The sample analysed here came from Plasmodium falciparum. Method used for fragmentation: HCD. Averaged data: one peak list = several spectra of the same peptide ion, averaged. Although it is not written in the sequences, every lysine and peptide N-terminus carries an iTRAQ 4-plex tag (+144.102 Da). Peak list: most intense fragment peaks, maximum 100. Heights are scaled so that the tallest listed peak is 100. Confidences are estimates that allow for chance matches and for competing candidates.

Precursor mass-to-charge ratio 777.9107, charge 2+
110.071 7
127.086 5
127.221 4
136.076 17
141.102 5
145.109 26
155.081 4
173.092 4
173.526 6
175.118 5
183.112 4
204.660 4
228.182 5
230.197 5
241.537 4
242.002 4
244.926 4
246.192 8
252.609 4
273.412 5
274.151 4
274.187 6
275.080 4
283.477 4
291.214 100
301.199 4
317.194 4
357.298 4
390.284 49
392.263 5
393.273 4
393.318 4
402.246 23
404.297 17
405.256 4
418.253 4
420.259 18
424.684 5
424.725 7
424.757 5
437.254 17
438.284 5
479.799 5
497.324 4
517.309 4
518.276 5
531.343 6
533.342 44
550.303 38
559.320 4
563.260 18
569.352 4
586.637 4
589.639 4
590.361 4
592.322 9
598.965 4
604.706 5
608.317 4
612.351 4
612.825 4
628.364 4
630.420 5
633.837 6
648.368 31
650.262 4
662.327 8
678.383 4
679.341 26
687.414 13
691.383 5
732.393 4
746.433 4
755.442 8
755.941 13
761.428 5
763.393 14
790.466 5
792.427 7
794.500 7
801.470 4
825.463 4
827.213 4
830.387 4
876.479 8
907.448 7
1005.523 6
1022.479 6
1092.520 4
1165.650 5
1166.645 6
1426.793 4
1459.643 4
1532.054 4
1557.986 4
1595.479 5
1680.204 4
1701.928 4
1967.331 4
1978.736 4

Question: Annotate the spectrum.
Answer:
| m/z | ion |
|---|---|
| 136.076 | immonium Y |
| 145.109 | tag ion |
| 230.197 | a1+ |
| 274.187 | y1-NH3+ |
| 291.214 | y1+ |
| 402.246 | y2-H2O+ |
| 420.259 | y2+ |
| 533.342 | y3+ |
| 550.303 | b3+ |
| 648.368 | y4+ |
| 679.341 | b4+ |
| 763.393 | y5+ |
| 792.427 | b5+ |
| 876.479 | y6+ |
| 907.448 | b6+ |
| 1005.523 | y7+ |
| 1022.479 | b7+ |

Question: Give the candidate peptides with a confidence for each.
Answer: LYEELDDIEK [0.99]

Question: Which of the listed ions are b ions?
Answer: b3, b4, b5, b6 and b7.

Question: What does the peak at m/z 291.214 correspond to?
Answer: m/z 291.214 is due to y1+, that is, the last residue (K), charge 1+.

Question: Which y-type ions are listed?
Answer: y1, y2, y3, y4, y5, y6 and y7.